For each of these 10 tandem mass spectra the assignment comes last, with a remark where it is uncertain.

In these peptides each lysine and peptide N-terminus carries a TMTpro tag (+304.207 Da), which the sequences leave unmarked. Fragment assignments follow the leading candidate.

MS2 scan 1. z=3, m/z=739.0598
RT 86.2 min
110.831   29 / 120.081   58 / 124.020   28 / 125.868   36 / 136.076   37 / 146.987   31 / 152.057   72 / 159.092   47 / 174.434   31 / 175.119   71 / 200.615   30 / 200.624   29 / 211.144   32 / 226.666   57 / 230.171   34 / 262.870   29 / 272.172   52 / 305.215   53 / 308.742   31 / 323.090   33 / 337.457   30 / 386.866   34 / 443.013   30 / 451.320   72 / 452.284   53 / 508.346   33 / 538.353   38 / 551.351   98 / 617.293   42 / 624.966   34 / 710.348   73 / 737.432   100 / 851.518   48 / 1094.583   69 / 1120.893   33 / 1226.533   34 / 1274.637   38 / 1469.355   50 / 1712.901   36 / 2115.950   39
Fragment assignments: 175.119 [y1], 710.348 [y6], 452.284 [b1], 551.351 [b2], 737.432 [b3], 1094.583 [b6], 120.081 [imm(F)], 159.092 [imm(W)], 305.215 [cleaved tag]
Proposed peptide: FVWLEDIQAVTGETFR
Confidence: very likely
Molecular formula: C97[13C]7H156N22[15N]2O29; Matched intensity: 34%; Residues whose order the peaks leave open: L4-D6, I7-V10, T11-F15

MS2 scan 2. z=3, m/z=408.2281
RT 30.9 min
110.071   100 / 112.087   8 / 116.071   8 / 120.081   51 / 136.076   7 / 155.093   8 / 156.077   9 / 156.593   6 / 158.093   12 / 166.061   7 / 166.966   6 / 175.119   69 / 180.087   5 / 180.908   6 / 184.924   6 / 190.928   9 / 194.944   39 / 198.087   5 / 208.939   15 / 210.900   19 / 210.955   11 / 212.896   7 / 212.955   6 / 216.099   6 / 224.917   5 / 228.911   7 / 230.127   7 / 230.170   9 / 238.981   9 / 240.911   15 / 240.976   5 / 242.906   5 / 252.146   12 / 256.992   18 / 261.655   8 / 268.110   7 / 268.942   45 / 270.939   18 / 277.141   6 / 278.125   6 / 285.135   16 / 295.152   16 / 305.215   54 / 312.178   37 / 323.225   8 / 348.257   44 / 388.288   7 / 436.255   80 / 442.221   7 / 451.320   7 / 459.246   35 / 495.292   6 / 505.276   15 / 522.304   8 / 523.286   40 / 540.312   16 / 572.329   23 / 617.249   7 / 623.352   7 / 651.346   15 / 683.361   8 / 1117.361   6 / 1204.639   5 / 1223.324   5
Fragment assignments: 175.119 [y1], 312.178 [y2], 156.593 [y2^2+], 459.246 [y3], 230.127 [y3^2+], 572.329 [y4], 436.255 [b1], 523.286 [b2], 651.346 [b3], 158.093 [y1-NH3], 295.152 [y2-NH3], 442.221 [y3-NH3], 683.361 [y5-NH3], 505.276 [b2-H2O], 495.292 [a2], 623.352 [a3], 198.087 [internal SQ-H2O], 216.099 [internal SQ], 285.135 [internal FH], 110.071 [imm(H)], 112.087 [imm(R-NH3)], 120.081 [imm(F)], 305.215 [cleaved tag]
Proposed peptide: MSQLFHR
Confidence: near certain
Molecular formula: C48[13C]7H88N14[15N]2O13S; Matched intensity: 58%; Residues whose order the peaks leave open: none

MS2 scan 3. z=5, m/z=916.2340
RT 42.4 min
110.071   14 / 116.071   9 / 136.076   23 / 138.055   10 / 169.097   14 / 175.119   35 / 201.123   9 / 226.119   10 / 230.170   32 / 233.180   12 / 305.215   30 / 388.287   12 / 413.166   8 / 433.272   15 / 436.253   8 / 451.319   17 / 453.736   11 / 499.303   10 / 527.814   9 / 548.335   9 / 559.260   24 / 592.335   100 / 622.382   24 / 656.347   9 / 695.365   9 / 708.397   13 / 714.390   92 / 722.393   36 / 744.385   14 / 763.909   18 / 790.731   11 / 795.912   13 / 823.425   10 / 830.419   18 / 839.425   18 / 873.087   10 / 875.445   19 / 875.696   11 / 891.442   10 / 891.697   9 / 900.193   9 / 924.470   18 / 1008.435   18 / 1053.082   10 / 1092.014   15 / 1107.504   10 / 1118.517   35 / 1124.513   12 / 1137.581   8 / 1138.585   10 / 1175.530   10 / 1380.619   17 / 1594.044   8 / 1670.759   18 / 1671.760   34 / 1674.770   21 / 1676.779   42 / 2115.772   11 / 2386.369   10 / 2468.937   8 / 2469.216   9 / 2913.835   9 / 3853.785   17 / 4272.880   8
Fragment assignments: 175.119 [y1], 656.347 [y6], 763.909 [y11^2+], 436.253 [b1], 499.303 [b3^2+], 527.814 [b4^2+], 592.335 [b5^2+], 722.393 [b7^2+], 795.912 [b8^2+], 839.425 [b9^2+], 1671.760 [b24^2+], 830.419 [b9-H2O^2+], 413.166 [internal PAED], 110.071 [imm(H)], 136.076 [imm(Y)], 305.215 [cleaved tag]
Proposed peptide: MEKGEPYM[Oxidation]SIQPAEDPDDYDDGFSM[Oxidation]KHTATAR
Confidence: very likely
Molecular formula: C178[13C]21H305N43[15N]6O67S3; Matched intensity: 34%; Residues whose order the peaks leave open: E2-K3, P6-Y7, I10-D21, G22-S24, M25-K26, H27-A31

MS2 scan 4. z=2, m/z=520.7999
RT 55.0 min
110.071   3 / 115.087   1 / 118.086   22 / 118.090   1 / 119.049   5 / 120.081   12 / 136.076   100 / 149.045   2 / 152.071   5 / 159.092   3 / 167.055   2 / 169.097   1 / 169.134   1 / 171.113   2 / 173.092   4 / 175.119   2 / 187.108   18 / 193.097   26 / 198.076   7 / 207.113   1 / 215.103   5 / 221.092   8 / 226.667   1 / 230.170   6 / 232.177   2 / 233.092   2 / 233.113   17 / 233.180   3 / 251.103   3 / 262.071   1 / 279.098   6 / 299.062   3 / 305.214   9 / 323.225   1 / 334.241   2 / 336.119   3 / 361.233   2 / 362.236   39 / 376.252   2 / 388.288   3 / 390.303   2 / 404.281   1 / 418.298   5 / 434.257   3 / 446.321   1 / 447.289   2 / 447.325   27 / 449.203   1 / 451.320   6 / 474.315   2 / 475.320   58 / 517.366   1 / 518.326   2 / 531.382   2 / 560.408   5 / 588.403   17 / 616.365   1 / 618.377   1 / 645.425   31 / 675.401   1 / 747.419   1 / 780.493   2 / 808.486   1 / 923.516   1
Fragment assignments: 118.086 [y1], 233.113 [y2], 362.236 [b1], 475.320 [b2], 588.403 [b3], 645.425 [b4], 808.486 [b5], 923.516 [b6], 215.103 [y2-H2O], 334.241 [a1], 447.325 [a2], 560.408 [a3], 780.493 [a5], 171.113 [internal IG], 193.097 [internal GY-CO], 221.092 [internal GY], 251.103 [internal YD-CO], 279.098 [internal YD], 336.119 [internal GYD], 449.203 [internal IGYD], 136.076 [imm(Y)], 305.214 [cleaved tag]
Proposed peptide: GIIGYDV
Confidence: near certain
Molecular formula: C42[13C]7H78N8[15N]2O14; Matched intensity: 75%; Residues whose order the peaks leave open: none

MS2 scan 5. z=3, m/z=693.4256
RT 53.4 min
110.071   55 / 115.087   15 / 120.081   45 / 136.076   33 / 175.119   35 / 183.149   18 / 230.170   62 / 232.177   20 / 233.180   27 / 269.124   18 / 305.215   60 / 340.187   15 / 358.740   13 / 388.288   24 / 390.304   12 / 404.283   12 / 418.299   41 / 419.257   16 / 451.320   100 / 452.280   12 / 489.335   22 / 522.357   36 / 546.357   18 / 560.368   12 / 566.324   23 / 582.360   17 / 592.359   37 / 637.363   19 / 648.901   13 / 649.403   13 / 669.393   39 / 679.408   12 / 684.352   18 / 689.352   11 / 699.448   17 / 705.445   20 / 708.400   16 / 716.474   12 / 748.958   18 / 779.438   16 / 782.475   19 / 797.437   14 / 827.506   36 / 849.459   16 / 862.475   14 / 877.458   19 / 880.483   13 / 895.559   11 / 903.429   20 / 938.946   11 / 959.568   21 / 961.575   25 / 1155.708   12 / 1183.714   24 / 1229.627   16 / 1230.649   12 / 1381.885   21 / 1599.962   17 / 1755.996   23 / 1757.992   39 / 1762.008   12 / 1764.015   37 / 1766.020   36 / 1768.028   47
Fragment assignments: 451.320 [y1], 582.360 [y2], 669.393 [y3], 782.475 [y4], 895.559 [y5], 418.299 [b1], 489.335 [b2], 560.368 [b3], 716.474 [b4], 358.740 [b4^2+], 1183.714 [b8], 592.359 [b8^2+], 648.901 [b9^2+], 705.445 [b10^2+], 748.958 [b11^2+], 699.448 [b4-NH3], 827.506 [b5-NH3], 390.304 [a1], 340.187 [internal PIE], 305.215 [cleaved tag], 649.403 [b9^2+ isotope]
Proposed peptide: LAARQPIELLSMK
Confidence: near certain
Molecular formula: C81[13C]14H166N20[15N]4O24S; Matched intensity: 36%; Residues whose order the peaks leave open: Q5-E8

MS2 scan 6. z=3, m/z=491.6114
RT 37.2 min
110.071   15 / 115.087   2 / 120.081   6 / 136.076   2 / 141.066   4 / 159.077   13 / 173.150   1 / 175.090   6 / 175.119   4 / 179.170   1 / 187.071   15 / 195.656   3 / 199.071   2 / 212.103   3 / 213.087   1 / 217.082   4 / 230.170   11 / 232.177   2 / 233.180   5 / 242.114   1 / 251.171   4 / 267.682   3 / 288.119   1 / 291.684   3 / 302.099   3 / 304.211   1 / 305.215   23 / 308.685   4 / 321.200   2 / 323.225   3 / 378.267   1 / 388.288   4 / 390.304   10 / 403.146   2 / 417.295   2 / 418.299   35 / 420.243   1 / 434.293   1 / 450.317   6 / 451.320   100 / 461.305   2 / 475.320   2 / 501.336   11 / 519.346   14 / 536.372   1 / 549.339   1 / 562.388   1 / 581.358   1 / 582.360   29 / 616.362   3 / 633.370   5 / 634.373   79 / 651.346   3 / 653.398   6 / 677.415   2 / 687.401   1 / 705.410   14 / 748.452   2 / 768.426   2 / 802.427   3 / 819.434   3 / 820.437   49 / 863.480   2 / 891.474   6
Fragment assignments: 451.320 [y1], 582.360 [y2], 291.684 [y2^2+], 653.398 [y3], 768.426 [y4], 418.299 [b1], 519.346 [b2], 634.373 [b3], 705.410 [b4], 820.437 [b5], 891.474 [b6], 434.293 [y1-NH3], 501.336 [b2-H2O], 616.362 [b3-H2O], 687.401 [b4-H2O], 802.427 [b5-H2O], 390.304 [a1], 677.415 [a4], 863.480 [a6], 159.077 [internal DA-CO], 187.071 [internal DA], 199.071 [internal TD-H2O], 217.082 [internal TD], 288.119 [internal TDA], 302.099 [internal DAD], 403.146 [internal TDAD], 305.215 [cleaved tag]
Proposed peptide: LTDADAMK
Confidence: near certain
Molecular formula: C51[13C]14H111N11[15N]4O20S; Matched intensity: 78%; Residues whose order the peaks leave open: none

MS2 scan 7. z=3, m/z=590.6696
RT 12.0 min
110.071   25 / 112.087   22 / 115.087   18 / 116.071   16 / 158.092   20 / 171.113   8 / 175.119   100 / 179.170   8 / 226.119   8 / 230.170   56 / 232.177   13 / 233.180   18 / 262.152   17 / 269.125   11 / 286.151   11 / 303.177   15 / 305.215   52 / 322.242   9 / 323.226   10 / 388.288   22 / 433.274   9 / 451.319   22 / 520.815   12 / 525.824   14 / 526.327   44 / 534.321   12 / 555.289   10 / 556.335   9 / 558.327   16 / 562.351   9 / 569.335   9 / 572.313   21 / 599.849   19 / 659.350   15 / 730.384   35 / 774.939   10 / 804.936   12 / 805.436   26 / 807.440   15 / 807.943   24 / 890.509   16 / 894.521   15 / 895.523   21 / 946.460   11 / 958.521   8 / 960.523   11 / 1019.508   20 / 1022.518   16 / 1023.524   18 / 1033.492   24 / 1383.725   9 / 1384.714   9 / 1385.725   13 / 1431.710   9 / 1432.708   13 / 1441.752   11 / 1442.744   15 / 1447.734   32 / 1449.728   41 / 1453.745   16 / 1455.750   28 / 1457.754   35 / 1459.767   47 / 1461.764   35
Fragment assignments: 175.119 [y1], 303.177 [y2], 572.313 [y5], 659.350 [y6], 730.384 [y7], 946.460 [y9], 1033.492 [y10], 520.815 [b4^2+], 556.335 [b5^2+], 599.849 [b6^2+], 158.092 [y1-NH3], 286.151 [y2-NH3], 555.289 [y5-NH3], 112.087 [imm(R-NH3)], 305.215 [cleaved tag]
Proposed peptide: KSSEASPTAQR
Confidence: near certain
Molecular formula: C62[13C]14H130N18[15N]4O25; Matched intensity: 30%; Residues whose order the peaks leave open: S3-E4, P7-A9

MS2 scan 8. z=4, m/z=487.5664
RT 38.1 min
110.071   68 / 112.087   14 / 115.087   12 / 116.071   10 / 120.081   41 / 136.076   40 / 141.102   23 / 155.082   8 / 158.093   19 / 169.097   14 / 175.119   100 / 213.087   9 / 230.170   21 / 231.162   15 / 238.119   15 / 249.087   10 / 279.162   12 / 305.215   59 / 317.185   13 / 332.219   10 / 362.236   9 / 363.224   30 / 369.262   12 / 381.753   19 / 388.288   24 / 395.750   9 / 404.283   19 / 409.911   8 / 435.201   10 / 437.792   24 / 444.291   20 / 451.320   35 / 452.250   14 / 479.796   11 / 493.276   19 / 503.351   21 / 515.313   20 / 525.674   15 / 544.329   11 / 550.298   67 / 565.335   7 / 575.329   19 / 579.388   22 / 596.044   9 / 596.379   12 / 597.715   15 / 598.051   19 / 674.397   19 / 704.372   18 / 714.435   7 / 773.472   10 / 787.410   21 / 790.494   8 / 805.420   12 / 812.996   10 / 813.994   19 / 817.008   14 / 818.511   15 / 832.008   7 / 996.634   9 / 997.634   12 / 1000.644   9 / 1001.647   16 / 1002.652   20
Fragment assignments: 175.119 [y1], 579.388 [y8^2+], 231.162 [b1^2+], 790.494 [b4], 395.750 [b4^2+], 479.796 [b6^2+], 515.313 [b7^2+], 525.674 [b9^3+], 158.093 [y1-NH3], 575.329 [b2-NH3], 674.397 [b3-NH3], 773.472 [b4-NH3], 112.087 [imm(R-NH3)], 305.215 [cleaved tag]
Proposed peptide: RMVVPAALKVVR
Confidence: near certain
Molecular formula: C76[13C]14H161N21[15N]4O19S; Matched intensity: 27%; Residues whose order the peaks leave open: M2-V4, P5-A6, L8-K9

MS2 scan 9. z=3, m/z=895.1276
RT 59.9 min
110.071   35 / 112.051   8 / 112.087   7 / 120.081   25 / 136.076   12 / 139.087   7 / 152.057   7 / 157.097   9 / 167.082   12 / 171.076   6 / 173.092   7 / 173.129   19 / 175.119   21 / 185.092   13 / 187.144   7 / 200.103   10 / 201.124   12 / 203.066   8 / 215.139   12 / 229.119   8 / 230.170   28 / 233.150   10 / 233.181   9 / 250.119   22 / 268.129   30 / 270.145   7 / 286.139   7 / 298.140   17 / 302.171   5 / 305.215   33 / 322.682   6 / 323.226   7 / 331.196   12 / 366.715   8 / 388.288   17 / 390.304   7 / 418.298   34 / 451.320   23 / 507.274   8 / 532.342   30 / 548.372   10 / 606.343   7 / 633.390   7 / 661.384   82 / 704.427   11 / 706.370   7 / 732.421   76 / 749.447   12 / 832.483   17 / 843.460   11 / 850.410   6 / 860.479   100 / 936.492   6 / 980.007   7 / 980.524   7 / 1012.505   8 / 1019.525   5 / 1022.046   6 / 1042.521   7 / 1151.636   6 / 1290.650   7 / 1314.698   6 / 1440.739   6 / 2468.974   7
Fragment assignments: 233.150 [y2], 418.298 [b1], 532.342 [b2], 661.384 [b3], 732.421 [b4], 860.479 [b5], 215.139 [y2-H2O], 302.171 [y3-H2O], 1290.650 [y12-CH4SO], 843.460 [b5-NH3], 390.304 [a1], 633.390 [a3], 704.427 [a4], 832.483 [a5], 268.129 [internal PST-H2O], 286.139 [internal PST], 112.087 [imm(R-NH3)], 305.215 [cleaved tag]
Proposed peptide: LNEAQPSTIATSM[Oxidation]RDSLIDSLT
Confidence: toss-up
Other possibilities: LNEAQPSTIATSM[Oxidation]RDLSIDSLT, long shot

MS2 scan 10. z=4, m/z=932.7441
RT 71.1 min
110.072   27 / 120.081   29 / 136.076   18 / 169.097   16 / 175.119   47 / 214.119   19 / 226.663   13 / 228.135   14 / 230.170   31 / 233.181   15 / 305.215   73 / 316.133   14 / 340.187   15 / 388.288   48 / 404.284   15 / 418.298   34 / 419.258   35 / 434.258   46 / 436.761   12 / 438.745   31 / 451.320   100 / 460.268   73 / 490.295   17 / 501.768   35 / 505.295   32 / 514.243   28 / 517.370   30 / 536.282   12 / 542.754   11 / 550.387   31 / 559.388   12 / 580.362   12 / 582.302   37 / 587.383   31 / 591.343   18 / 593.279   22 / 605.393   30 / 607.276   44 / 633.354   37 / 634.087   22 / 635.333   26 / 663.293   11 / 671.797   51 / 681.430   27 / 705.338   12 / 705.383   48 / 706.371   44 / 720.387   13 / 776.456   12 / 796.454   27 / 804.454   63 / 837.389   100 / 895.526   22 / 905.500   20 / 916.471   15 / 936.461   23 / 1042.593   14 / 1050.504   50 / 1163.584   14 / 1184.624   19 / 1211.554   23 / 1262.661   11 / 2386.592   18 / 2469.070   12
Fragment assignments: 175.119 [y1], 582.302 [y4], 1211.554 [y9], 419.258 [b1], 635.333 [b3], 837.389 [b5], 936.461 [b6], 1050.504 [b7], 1163.584 [b8], 1262.661 [b9], 705.338 [b4-NH3], 340.187 [internal PLE], 110.072 [imm(H)], 120.081 [imm(F)], 136.076 [imm(Y)], 305.215 [cleaved tag]
Proposed peptide: NTDSDVNLVVPLEVIKGDHEFTDYMIR
Confidence: very likely
Molecular formula: C153[13C]14H265N37[15N]4O52S; Matched intensity: 29%; Residues whose order the peaks leave open: T2-D3, S4-D5, V10-D18, H19-D23, Y24-I26

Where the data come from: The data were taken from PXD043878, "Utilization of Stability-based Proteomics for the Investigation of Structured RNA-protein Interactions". The analysed material came from Homo sapiens. Sample details: strain: LNCaP; material: nuclear lysate. Cleaved with trypsin. Which instrument and fragmentation? Orbitrap Exploris 480 and HCD.